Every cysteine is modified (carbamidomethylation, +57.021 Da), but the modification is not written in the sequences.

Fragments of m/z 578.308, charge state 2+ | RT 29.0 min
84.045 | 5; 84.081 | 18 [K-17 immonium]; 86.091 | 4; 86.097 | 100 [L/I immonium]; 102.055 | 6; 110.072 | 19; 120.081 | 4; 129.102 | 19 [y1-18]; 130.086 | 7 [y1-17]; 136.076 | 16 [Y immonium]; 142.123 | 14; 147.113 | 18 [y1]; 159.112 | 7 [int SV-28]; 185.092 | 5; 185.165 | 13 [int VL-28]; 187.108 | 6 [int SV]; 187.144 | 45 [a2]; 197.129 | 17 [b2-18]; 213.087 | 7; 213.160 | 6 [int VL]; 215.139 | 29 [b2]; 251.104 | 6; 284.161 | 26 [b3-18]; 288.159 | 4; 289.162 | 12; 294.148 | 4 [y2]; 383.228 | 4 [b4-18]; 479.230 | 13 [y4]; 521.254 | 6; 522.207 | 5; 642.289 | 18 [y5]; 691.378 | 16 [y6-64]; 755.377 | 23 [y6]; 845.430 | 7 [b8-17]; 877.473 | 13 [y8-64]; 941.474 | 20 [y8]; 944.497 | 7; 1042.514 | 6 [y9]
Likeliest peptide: ITSVLYNAM(ox)K (confident)
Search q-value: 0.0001
From protein: Clusterin-associated protein 1 (CLUAP1, Q96AJ1)
Protein's organism: Homo sapiens
Precursor neutral mass: 1154.601 Da

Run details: The sample originates from Homo sapiens. enzyme=trypsin. Mass spectrometer: Q Exactive HF. Fragmentation method: HCD.